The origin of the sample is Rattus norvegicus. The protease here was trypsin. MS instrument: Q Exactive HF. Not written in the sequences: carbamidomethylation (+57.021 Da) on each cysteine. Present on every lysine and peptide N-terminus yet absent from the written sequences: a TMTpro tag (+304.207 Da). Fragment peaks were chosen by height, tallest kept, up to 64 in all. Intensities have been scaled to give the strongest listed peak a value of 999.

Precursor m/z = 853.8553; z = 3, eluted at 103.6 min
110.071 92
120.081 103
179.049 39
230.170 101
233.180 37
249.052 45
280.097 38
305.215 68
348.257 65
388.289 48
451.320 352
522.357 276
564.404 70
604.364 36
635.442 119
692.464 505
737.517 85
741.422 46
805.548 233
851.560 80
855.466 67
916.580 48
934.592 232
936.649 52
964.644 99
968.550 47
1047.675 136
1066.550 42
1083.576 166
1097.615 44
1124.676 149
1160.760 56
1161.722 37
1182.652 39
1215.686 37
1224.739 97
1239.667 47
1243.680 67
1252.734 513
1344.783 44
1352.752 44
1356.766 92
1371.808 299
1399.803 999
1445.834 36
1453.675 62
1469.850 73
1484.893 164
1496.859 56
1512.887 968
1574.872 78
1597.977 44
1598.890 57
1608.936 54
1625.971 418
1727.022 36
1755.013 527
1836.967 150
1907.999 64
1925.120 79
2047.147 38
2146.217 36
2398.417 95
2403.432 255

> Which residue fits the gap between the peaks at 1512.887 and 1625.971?
It works out to 113.084, which fits leucine or isoleucine (L/I) (residue mass 113.084).

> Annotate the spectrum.
120.08: Imm-F | 305.22: intact tag | 451.32: y_1 | 522.36: y_2 | 635.44: y_3 | 692.46: y_4 | 737.52: b_1 | 805.55: y_5 | 851.56: b_2 | 916.58: y_6-H2O | 934.59: y_6 | 936.65: a_3 | 964.64: b_3 | 1047.68: y_7 | 1124.68: b_4 | 1160.76: y_8 | 1224.74: a_5 | 1252.73: b_5 | 1371.81: a_6 | 1399.80: b_6 | 1484.89: a_7 | 1512.89: b_7 | 1597.98: a_8 | 1608.94: b_8-NH3 | 1625.97: b_8 | 1727.02: a_9 | 1755.01: b_9 | 1925.12: b_11

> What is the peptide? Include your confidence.
KNICQFLIEIGLAK
Assignment confidence: confident
Other candidates: n/a

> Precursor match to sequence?
Theoretical m/z 853.8553; mass error 0.0 ppm.

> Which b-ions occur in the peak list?
b1, b2, b3, b4, b5, b6, b7, b8, b9 and b11.